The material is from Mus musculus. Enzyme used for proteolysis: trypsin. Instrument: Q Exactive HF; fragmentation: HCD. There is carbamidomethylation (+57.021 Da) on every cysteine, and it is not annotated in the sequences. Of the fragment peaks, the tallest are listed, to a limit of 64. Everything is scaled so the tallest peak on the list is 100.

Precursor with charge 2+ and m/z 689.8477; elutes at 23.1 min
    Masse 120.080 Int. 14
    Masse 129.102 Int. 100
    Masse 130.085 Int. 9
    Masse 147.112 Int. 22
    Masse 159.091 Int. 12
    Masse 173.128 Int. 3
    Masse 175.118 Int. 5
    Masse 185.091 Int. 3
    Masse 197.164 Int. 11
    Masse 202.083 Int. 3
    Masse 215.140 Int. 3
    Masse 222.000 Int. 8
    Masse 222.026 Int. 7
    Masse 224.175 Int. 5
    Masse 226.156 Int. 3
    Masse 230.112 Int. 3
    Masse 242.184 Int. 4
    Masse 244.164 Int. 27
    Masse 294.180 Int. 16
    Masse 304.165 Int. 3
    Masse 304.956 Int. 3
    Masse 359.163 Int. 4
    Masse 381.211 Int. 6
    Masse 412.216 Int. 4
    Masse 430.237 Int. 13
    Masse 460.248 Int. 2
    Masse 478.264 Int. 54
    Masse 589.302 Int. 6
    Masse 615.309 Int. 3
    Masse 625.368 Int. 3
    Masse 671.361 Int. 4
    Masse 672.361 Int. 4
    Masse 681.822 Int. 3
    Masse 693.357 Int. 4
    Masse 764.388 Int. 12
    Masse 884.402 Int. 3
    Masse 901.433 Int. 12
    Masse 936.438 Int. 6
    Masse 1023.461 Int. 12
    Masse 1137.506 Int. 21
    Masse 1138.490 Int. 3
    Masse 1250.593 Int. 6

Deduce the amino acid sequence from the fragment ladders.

With m/z 689.8477 and charge 2+, the precursor has a neutral mass of 1377.681 Da.

For the y series, read from the C-terminus and start from water plus a proton (19.018):
y1 147.112: +128.094 = K
y2 294.180: +147.068 = F
y3 381.211: +87.031 = S
y4 478.264: +97.053 = P
y6 693.357: +215.093 = maybe N + T, or Q + S; order not shown
y7 764.388: +71.031 = A
y9 936.438: +172.050 = maybe D + G; order not shown
y10 1023.461: +87.023 = S
y11 1137.506: +114.045 = N
y12 1250.593: +113.087 = L/I
Going from the last y ion to the whole peptide (MH+): 128.10 = K

Take a proton (1.007) as the start and read the b series from the N-terminus:
b2 242.184: +241.177 = maybe K + L/I; order not shown
b? 615.309: +373.125 = residues not identified by this step
b? 901.433: +286.124 = residues not identified by this step

Putting the steps together: KLNS[172.050 Da]A[215.093 Da]PSFK. This is not a full sequence. L = Leu or Ile.

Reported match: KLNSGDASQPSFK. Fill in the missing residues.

172.050 = GD (calculated 172.048)
215.093 = SQ (calculated 215.091)
The peptide's calculated mass is 1377.689 Da.

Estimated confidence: 0.99
Fragment annotation: 147.112: y1 | 294.180: y2 | 381.211: y3 | 478.264: y4 | 693.357: y6 | 764.388: y7 | 936.438: y9 | 1023.461: y10 | 1137.506: y11 | 1250.593: y12 | 242.184: b2 | 615.309: b6 | 901.433: b9 | 129.102: y1-H2O | 130.085: y1-NH3 | 460.248: y4-H2O | 589.302: y5-NH3 | 224.175: b2-H2O | 884.402: b9-NH3 | 185.091: int. PS | 202.083: int. NS | 120.080: imm(F)